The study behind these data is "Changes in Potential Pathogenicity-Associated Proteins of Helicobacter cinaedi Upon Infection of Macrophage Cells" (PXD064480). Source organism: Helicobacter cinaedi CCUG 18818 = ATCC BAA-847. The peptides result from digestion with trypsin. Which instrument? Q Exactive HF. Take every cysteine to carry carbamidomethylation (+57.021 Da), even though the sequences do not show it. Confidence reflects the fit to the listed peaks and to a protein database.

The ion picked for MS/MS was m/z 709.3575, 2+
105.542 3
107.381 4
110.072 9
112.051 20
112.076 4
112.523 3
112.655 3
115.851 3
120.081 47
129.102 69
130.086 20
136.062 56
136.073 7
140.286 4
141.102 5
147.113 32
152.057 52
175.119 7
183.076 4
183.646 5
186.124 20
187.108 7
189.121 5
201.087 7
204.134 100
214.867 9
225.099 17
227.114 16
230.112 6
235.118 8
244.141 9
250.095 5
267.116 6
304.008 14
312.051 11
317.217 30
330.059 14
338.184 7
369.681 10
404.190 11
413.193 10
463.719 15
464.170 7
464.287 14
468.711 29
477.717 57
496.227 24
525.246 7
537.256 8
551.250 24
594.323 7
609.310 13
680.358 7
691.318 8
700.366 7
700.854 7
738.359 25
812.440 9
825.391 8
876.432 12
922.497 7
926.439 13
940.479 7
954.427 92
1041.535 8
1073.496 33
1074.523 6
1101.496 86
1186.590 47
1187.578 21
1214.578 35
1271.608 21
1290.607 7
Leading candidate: SRHDIESEFIGK
Confidence: confident
Modified residues: none; Calculated monoisotopic mass: 1416.6997 Da; Error: +0.5 ppm; Cleavages seen: 9 of 11; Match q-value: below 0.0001; Source protein: Tryptophan--tRNA ligase (trpS, A0AAI8QGE4); Residues: 266-277; Protein's organism: Helicobacter cinaedi; Measured neutral mass: 1416.700 Da; Stretches of unproven order: S1-R2, H3-D4
Assignments:
m/z 110.072: immonium H
m/z 120.081: immonium F
m/z 129.102: y(1)-H2O
m/z 130.086: y(1)-NH3
m/z 147.113: y(1)
m/z 186.124: y(2)-H2O
m/z 187.108: y(2)-NH3
m/z 204.134: y(2)
m/z 227.114: b(2)-NH3
m/z 244.141: b(2)
m/z 317.217: y(3)
m/z 369.681: b(6)++
m/z 404.190: b(7)-H2O++
m/z 413.193: b(7)++
m/z 464.287: y(4)
m/z 468.711: b(8)-H2O++
m/z 477.717: b(8)++
m/z 496.227: b(4)
m/z 551.250: b(9)++
m/z 609.310: b(5)
m/z 680.358: y(6)
m/z 738.359: b(6)
m/z 825.391: b(7)
m/z 922.497: y(8)
m/z 926.439: a(8)
m/z 954.427: b(8)
m/z 1073.496: a(9)
m/z 1101.496: b(9)
m/z 1186.590: a(10)
m/z 1214.578: b(10)
m/z 1271.608: b(11)